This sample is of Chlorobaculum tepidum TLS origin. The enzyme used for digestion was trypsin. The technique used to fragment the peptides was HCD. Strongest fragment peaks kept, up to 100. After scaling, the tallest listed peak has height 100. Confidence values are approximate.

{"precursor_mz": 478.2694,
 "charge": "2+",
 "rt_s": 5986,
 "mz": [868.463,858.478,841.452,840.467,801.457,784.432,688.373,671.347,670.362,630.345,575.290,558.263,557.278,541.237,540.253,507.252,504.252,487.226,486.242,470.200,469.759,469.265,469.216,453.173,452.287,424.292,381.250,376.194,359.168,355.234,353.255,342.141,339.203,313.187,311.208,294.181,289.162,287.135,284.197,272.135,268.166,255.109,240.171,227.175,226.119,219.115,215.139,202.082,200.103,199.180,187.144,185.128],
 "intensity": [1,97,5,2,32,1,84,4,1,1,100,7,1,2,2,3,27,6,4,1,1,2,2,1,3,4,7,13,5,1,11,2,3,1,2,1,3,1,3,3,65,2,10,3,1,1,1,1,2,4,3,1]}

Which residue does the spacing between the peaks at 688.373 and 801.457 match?
Peak-to-peak difference 113.084; matches leucine or isoleucine (L/I), residue mass 113.084.

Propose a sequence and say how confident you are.
* PGLLAQSNR	0.99

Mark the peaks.
  289.162 y2
  376.194 y3
  504.252 y4
  575.290 y5
  688.373 y6
  801.457 y7
  858.478 y8
  268.166 b3
  381.250 b4
  452.287 b5
  272.135 y2-NH3
  359.168 y3-NH3
  486.242 y4-H2O
  487.226 y4-NH3
  557.278 y5-H2O
  558.263 y5-NH3
  670.362 y6-H2O
  671.347 y6-NH3
  784.432 y7-NH3
  840.467 y8-H2O
  841.452 y8-NH3
  240.171 a3
  353.255 a4
  424.292 a5
  469.265 precursor-H2O++
  469.759 precursor-NH3++
  185.128 internal-LA
  199.180 internal-LL-CO
  200.103 internal-AQ
  202.082 internal-SN
  227.175 internal-LL
  284.197 internal-GLL
  287.135 internal-AQS
  313.187 internal-LAQ
  355.234 internal-GLLA

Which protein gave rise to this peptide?
Magnesium-chelatase 38 kDa subunit (bchI, Q93SW1), residues 173 to 181.